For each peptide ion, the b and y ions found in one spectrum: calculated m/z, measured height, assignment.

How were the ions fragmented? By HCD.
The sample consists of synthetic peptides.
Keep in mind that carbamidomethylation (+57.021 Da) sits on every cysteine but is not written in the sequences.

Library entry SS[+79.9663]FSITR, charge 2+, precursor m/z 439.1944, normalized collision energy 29
175.1190 8 y1
255.0377 3 b2
276.1666 17 y2
389.2507 23 y3
476.2827 100 y4
623.3511 16 y5

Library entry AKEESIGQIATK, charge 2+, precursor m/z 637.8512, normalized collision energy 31
147.1128 18 y1
200.1394 43 b2
248.1605 22 y2
319.1976 20 y3
329.1819 23 b3
432.2816 11 y4
458.2245 13 b4
545.2566 10 b5
560.3402 3 y5
602.3326 35 y11²⁺
617.3617 49 y6
658.3406 8 b6
817.4778 43 y8
843.4207 13 b8
946.5204 47 y9
956.5048 10 b9
1027.5419 10 b10
1075.5630 100 y10
1128.5895 6 b11

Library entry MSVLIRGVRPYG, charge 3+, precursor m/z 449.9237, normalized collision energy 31
219.0798 3 b2
336.1554 2 y3
459.2694 3 y8²⁺
515.8115 15 y9²⁺
565.3456 30 y10²⁺
608.8617 100 y11²⁺
648.3464 2 y6

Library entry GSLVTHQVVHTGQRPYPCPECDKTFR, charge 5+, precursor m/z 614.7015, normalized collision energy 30
145.0608 21 b2
175.1190 25 y1
258.1448 39 b3
276.1686 14 y4²⁺
322.1874 7 y2
333.6821 7 y5²⁺
357.2133 14 b4
413.6974 25 y6²⁺
423.2350 36 y3
458.2609 7 b5
526.7451 54 y8²⁺
529.7907 11 b10²⁺
551.3300 32 y4
587.6445 11 b16³⁺
595.3198 4 b6
637.6260 18 y15³⁺
655.2868 32 y10²⁺
666.3569 32 y5
671.3086 61 y16³⁺
673.3390 21 b18³⁺
716.9949 79 y17³⁺
723.3784 14 b7
750.0177 36 y18³⁺
783.0405 36 y19³⁺
785.3448 7 y12²⁺
822.4468 25 b8
825.7267 46 y20³⁺
826.3876 100 y6
871.4130 14 y21³⁺
880.9632 11 b16²⁺
921.5153 18 b9
955.9354 21 y15²⁺
1006.4593 29 y16²⁺
1009.5049 4 b18²⁺
1052.4829 43 y8
1074.9888 11 y17²⁺